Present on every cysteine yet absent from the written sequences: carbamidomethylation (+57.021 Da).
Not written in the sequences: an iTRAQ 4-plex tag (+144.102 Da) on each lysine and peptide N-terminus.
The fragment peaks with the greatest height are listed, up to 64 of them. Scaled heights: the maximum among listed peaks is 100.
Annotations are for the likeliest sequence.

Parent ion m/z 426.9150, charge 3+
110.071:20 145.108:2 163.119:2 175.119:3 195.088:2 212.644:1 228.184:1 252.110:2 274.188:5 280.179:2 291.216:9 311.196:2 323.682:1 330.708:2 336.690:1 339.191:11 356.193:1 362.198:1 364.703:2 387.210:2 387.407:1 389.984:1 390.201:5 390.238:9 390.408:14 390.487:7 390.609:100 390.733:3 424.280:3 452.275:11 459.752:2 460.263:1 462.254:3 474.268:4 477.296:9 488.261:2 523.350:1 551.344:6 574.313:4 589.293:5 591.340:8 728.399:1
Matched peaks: [(291.216, "y1+ +K"), (477.296, "y2+ +W"), (591.340, "y3+ +N"), (728.399, "y4+ +H"), (364.703, "y4++"), (339.191, "b2+ +GH"), (452.275, "b3+ +I"), (551.344, "b4+ +V"), (274.188, "y1-NH3+"), (574.313, "y3-NH3+"), (356.193, "y4-NH3++"), (311.196, "a2+"), (424.280, "a3+"), (523.350, "a4+"), (110.071, "immonium H")]
Leading candidate: GHIVHNWK, 0.99
Modified residues: only the fixed ones
Chemical formula: C54[13C]6H91N17[15N]2O12
Theoretical neutral mass: 1277.7237 Da
Precursor mass error: -0.4 ppm
Backbone bonds with an ion: 6 of 7
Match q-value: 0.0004
Protein match: Pleckstrin-2 (PLEK2, Q9NYT0)
Protein positions: 15-22
Residues the ladder does not order: G1-H2

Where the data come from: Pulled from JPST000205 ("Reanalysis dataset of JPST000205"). The sample is from Homo sapiens. Sample details: strain: HCT116; material: cells; health: colorectal cancer; itraq mix: metastatic clone (116, 117) vs non-metastatic parent clone (114, 115). Protein cleavage by trypsin. Data acquired on LTQ Orbitrap Velos.